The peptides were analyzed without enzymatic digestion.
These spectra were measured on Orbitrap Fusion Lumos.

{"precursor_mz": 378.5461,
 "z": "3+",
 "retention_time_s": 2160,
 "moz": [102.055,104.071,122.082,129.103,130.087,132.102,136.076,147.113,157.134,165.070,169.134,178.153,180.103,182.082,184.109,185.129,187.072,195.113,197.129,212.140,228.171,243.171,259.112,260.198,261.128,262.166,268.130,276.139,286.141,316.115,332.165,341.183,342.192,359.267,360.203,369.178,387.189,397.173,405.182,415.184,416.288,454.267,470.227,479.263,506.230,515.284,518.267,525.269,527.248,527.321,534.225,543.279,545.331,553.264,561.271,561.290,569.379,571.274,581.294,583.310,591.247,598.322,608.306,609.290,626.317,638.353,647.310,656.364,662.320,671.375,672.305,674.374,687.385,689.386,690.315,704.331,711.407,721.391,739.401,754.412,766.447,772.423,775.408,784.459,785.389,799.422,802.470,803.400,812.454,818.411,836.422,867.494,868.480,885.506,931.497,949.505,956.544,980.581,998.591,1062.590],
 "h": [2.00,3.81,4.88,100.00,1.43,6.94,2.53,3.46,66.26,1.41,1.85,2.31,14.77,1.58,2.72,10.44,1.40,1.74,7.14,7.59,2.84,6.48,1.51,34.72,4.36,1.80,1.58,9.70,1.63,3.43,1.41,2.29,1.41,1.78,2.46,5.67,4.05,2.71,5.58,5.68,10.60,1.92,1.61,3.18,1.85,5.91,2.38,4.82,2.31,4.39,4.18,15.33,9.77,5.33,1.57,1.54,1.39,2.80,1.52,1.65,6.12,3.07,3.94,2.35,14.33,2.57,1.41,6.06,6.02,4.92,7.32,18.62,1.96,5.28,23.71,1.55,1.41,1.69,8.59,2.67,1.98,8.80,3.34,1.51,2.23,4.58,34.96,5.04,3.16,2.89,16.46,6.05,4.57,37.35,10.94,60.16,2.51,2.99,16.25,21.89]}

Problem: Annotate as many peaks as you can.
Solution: 132.102 [y1 +L] | 260.198 [y2 +K] | 359.267 [y3 +V] | 416.288 [y4 +G] | 545.331 [y5 +E] | 674.374 [y6 +E] | 802.470 [y7 +K] | 949.505 [y8 +M(+15.99)] | 1062.590 [y9 +L] | 185.129 [b2 +AL] | 332.165 [b3 +M(+15.99)] | 243.171 [y2-NH3] | 527.321 [y5-H2O] | 656.364 [y6-H2O] | 784.459 [y7-H2O] | 885.506 [y8-CH4SO] | 931.497 [y8-H2O] | 998.591 [y9-CH4SO] | 157.134 [a2] | 268.130 [EGV-H2O internal] | 286.141 [EGV internal] | 316.115 [EEG internal] | 369.178 [KEE-H2O internal] | 387.189 [KEE internal] | 405.182 [M(+15.99)KE internal] | 415.184 [EEGV internal] | 518.267 [LM(+15.99)KE internal] | 534.225 [M(+15.99)KEE internal] | 102.055 [imm E]

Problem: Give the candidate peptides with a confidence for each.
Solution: {"ALM(+15.99)KEEGVKL": "high, 99%"}

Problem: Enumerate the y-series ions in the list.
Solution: y1, y2, y3, y4, y5, y6, y7, y8 and y9.

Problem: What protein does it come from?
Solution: Activator of 90 kDa heat shock protein ATPase homolog 1 (AHSA1, O95433), residues 134 to 143.

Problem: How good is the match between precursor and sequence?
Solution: Calculated m/z: 378.5460; error: +0.2 ppm.